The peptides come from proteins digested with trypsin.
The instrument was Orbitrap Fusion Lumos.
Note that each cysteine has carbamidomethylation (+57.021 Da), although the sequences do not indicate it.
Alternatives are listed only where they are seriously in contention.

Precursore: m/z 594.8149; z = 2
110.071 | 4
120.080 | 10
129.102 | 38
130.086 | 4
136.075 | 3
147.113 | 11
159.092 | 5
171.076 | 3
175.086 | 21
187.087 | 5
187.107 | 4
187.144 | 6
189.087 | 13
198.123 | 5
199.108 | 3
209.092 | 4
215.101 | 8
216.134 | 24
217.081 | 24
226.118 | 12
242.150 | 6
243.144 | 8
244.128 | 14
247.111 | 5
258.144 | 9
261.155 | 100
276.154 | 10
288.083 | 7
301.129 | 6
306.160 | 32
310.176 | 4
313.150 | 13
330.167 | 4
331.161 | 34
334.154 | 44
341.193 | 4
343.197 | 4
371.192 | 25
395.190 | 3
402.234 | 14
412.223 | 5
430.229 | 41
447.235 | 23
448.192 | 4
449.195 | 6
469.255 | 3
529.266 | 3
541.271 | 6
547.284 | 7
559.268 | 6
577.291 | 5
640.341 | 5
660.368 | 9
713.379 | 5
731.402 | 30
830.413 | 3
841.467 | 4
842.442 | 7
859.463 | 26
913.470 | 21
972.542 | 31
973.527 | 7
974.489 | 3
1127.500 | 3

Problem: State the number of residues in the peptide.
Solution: Length: 10 residues.

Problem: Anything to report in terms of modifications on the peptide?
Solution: Modifications to report: none.

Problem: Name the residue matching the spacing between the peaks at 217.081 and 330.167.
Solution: A difference of 113.086 is observed; it matches leucine or isoleucine (L/I), residue mass 113.084.

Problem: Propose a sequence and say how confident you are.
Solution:
1) SELQAIRDEK	0.99

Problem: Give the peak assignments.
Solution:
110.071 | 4 [unknown]
120.080 | 10 [unknown]
129.102 | 38 [y1-H2O]
130.086 | 4 [y1-NH3]
136.075 | 3 [unknown]
147.113 | 11 [y1]
159.092 | 5 [unknown]
171.076 | 3 [unknown]
175.086 | 21 [unknown]
187.087 | 5 [unknown]
187.107 | 4 [unknown]
187.144 | 6 [unknown]
189.087 | 13 [a2]
198.123 | 5 [unknown]
199.108 | 3 [unknown]
209.092 | 4 [unknown]
215.101 | 8 [unknown]
216.134 | 24 [unknown]
217.081 | 24 [b2]
226.118 | 12 [unknown]
242.150 | 6 [unknown]
243.144 | 8 [unknown]
244.128 | 14 [unknown]
247.111 | 5 [unknown]
258.144 | 9 [y2-H2O]
261.155 | 100 [unknown]
276.154 | 10 [y2]
288.083 | 7 [unknown]
301.129 | 6 [unknown]
306.160 | 32 [unknown]
310.176 | 4 [unknown]
313.150 | 13 [unknown]
330.167 | 4 [b3]
331.161 | 34 [unknown]
334.154 | 44 [unknown]
341.193 | 4 [unknown]
343.197 | 4 [unknown]
371.192 | 25 [int ELQ]
395.190 | 3 [unknown]
402.234 | 14 [unknown]
412.223 | 5 [unknown]
430.229 | 41 [y7(2+)]
447.235 | 23 [unknown]
448.192 | 4 [unknown]
449.195 | 6 [unknown]
469.255 | 3 [unknown]
529.266 | 3 [b5]
541.271 | 6 [unknown]
547.284 | 7 [y4]
559.268 | 6 [unknown]
577.291 | 5 [unknown]
640.341 | 5 [unknown]
660.368 | 9 [y5]
713.379 | 5 [unknown]
731.402 | 30 [y6]
830.413 | 3 [unknown]
841.467 | 4 [y7-H2O]
842.442 | 7 [y7-NH3]
859.463 | 26 [y7]
913.470 | 21 [b8]
972.542 | 31 [y8]
973.527 | 7 [unknown]
974.489 | 3 [unknown]
1127.500 | 3 [unknown]

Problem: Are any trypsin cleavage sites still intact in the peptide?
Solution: No cut occurred after R7, so the count is 1.